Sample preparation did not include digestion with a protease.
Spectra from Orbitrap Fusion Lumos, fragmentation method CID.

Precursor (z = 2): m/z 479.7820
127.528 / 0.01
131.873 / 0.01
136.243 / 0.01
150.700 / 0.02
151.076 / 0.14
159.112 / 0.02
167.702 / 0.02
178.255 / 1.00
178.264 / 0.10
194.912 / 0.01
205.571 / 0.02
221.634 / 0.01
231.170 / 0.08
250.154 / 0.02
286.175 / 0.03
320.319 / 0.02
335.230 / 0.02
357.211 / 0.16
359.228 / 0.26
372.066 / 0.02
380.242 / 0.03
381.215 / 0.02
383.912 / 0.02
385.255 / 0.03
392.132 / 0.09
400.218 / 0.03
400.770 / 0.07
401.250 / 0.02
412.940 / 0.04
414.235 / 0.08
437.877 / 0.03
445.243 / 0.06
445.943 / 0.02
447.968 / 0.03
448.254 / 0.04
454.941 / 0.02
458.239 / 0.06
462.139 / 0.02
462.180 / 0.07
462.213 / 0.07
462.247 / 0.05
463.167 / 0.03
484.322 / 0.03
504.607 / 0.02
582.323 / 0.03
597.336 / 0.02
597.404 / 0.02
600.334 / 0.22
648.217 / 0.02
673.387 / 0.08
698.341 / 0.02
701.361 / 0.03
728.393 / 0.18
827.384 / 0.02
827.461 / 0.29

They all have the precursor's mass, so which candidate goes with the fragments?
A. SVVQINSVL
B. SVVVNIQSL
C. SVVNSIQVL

C

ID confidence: firm
Fragment ions:
- 827.46: b8
- 359.23: y3
- 600.33: b6
- 728.39: b7
- 414.24: int(VNSI)
- 231.17: y2
- 673.39: y6
- 400.22: b4
- 286.18: b3
- 582.32: b6-H2O
- 159.11: a2